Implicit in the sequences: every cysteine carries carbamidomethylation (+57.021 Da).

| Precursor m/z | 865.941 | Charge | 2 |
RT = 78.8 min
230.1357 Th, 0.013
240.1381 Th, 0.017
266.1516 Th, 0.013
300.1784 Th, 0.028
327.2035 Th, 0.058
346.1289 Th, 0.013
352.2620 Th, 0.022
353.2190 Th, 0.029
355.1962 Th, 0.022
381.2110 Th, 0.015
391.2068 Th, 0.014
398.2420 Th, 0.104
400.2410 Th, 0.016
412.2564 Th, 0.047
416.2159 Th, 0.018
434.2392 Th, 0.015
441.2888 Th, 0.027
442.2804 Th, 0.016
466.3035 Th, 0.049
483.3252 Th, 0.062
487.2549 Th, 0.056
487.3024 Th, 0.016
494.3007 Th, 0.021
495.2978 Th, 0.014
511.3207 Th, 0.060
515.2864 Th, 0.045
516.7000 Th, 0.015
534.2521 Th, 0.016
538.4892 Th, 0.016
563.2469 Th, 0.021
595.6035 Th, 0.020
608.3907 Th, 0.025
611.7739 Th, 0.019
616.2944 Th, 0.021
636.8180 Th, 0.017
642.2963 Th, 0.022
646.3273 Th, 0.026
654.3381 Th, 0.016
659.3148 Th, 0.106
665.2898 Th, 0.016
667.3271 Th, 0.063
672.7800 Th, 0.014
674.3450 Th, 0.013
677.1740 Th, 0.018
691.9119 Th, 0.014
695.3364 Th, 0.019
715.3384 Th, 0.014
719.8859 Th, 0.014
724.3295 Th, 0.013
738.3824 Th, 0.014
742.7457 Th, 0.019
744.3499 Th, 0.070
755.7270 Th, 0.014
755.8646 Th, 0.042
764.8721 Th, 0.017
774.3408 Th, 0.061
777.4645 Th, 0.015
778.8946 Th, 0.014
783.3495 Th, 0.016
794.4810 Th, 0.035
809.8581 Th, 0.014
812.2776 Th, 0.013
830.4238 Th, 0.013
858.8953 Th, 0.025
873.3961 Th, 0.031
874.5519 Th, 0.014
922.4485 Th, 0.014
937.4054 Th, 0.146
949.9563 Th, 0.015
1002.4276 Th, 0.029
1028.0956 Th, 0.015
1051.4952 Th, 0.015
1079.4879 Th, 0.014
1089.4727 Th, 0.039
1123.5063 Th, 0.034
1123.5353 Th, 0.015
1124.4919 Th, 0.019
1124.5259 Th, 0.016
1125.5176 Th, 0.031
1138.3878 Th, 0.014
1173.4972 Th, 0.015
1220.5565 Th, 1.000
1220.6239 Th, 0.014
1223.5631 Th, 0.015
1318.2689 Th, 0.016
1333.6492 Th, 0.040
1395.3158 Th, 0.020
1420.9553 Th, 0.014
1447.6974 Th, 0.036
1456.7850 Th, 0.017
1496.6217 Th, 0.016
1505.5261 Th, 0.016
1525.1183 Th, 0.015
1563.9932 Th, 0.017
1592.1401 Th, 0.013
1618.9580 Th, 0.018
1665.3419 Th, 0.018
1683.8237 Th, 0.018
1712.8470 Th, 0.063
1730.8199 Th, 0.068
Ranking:
  ALVNLPSVYDYASYR, 99%
PTMs: none
Intensity explained: 51%
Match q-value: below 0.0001
Protein match: Complement component C7 (c7a, A0A8C9X028)
Location: 273-287
Neutral mass: 1729.867 Da
Residues whose order the peaks leave open: L2-V3, S7-V8, Y11-R15
Fragment matches:
- 327.2035: int(LVN)
- 381.2110: b4-17
- 398.2420: b4
- 494.3007: b5-17
- 511.3207: b5
- 642.2963: y5-17
- 659.3148: y5
- 667.3271: y11^2
- 715.3384: y12-18^2
- 764.8721: y13-18^2
- 774.3408: y6
- 777.4645: b8-17
- 794.4810: b8
- 830.4238: y14^2
- 937.4054: y7
- 1123.5063: y9
- 1220.5565: y10
- 1333.6492: y11
- 1447.6974: y12

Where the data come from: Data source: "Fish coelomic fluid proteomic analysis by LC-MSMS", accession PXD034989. Enzyme used for proteolysis: trypsin. Instrument: timsTOF Pro.